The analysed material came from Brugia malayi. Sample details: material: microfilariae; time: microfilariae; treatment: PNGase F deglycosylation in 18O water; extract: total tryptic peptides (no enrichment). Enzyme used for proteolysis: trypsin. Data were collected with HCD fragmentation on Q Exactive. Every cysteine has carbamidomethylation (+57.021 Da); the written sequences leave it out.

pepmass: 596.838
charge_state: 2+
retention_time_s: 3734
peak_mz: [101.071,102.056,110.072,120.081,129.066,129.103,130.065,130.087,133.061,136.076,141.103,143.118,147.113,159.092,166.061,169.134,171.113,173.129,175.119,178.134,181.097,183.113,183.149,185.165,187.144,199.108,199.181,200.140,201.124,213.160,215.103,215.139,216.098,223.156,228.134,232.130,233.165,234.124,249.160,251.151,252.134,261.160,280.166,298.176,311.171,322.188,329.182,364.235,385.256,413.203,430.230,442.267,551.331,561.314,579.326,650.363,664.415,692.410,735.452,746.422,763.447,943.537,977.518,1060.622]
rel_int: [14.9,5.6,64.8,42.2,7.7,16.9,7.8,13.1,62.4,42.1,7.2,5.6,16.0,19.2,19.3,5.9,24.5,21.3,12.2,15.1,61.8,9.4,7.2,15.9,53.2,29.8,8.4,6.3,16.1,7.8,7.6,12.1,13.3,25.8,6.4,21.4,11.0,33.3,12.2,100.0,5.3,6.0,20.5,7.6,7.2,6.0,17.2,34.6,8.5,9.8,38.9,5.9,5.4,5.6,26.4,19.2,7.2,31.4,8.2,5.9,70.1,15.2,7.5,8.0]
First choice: LHITNLAPTVN
Confidence: very strong
Elemental formula: C53H89N15O16
Monoisotopic mass: 1191.6612 Da
Intensity explained: 68%
Protein match: Bm5116 (Bm1_29220, A0A0K0JHL4)
Protein positions: 99-109
Specificity: one end was not made by the enzyme
Stretches of unproven order: L1-H2, T4-N5, P8-T9
Matched peaks: 110.072 immonium H, 133.061 y1, 171.113 internal-PT-CO, 173.129 internal-TV-CO, 181.097 internal-PT-H2O, 183.113 internal-TV-H2O, 187.144 internal-IT-CO, 199.108 internal-PT, 200.140 internal-NL-CO, 201.124 internal-TV, 215.103 y2-NH3, 215.139 internal-IT, 216.098 internal-TN, 223.156 a2, 228.134 internal-NL, 232.130 y2, 251.151 b2, 280.166 internal-PTV-H2O, 298.176 internal-PTV, 311.171 internal-ITN-H2O, 329.182 internal-ITN, 364.235 b3, 413.203 y4-NH3, 430.230 y4, 442.267 internal-ITNL, 551.331 a5, 561.314 b5-H2O, 579.326 b5, 664.415 a6, 692.410 b6, 735.452 a7, 746.422 b7-NH3, 763.447 b7, 943.537 b9-H2O, 1060.622 b10